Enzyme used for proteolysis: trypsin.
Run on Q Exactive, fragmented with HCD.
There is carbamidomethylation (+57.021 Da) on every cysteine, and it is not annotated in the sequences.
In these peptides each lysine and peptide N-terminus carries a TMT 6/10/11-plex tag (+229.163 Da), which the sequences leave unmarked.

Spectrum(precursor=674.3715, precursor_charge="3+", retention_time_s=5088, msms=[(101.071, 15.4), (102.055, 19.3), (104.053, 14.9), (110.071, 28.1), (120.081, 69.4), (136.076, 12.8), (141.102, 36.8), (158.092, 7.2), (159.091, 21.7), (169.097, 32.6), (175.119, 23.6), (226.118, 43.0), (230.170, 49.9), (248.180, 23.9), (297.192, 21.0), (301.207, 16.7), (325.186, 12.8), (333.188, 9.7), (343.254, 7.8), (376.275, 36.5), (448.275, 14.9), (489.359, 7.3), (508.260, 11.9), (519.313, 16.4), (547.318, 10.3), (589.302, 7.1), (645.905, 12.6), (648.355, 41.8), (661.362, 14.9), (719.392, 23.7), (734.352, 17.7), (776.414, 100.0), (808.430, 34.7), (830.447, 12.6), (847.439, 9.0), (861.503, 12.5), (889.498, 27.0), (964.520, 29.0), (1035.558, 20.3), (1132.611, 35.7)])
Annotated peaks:
- 175.119: y1+
- 333.188: y3+
- 547.318: y5+
- 661.362: y6+
- 808.430: y7+
- 964.520: y9+
- 1035.558: y10+
- 1132.611: y11+
- 301.207: b1+
- 448.275: b2+
- 519.313: b3+
- 648.355: b4+
- 719.392: b5+
- 776.414: b6+
- 889.498: b7+
- 158.092: y1-NH3+
- 861.503: a7+
- 141.102: int PA-CO
- 169.097: int PA
- 226.118: int PAG
- 325.186: int PAGV
- 102.055: immonium E
- 120.081: immonium F
- 230.170: intact tag
Proposed peptide: AFAEAGLPAGVFNTITGR (highly likely, 90%) / AFAEAGIPAGVFNTITGR (less likely, 5%)
PTMs: only the fixed ones; Calculated monoisotopic mass: 2020.0945 Da; Mass error: -0.9 ppm; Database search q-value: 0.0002; Neutral mass: 2020.093 Da